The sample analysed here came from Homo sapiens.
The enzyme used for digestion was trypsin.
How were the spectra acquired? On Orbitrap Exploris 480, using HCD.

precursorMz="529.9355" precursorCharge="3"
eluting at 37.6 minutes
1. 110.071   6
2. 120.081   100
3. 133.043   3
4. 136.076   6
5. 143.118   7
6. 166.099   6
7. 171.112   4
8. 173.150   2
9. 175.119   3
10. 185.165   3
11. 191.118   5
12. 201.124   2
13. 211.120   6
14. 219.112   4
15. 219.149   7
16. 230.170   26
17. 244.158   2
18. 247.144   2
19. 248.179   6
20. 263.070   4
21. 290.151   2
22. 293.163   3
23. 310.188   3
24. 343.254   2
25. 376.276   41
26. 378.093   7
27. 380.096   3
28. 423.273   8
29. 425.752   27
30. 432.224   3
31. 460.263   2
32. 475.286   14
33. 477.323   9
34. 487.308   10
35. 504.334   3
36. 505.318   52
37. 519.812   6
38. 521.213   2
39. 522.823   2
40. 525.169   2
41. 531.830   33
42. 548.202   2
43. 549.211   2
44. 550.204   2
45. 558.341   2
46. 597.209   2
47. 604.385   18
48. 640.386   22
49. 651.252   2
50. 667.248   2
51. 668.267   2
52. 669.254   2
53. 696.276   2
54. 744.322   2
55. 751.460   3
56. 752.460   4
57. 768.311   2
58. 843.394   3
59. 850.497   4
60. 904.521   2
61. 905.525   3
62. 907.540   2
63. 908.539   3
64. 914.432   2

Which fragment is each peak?
120.081 imm F
505.318 y2
376.276 y1
230.170 cleaved tag
604.385 y3
487.308 y2-H2O
143.118 a2
219.149 int. FV-CO
378.093 int. M(ox)DD
191.118 int. FA-CO
263.070 int. M(ox)D
219.112 int. FA
171.112 b2
751.460 y4
244.158 y2-H2O²⁺
290.151 a3
548.202 b5
247.144 int. FV

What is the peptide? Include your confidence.
AVM(ox)DDFAAFVEK(tmt)
Match confidence: 0.99

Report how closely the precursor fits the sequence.
Referenced to the computed m/z of 529.9357, the error is -0.4 ppm.

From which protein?
Albumin (ALB, P02768), residues 570 to 581.

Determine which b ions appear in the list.
b2 and b5.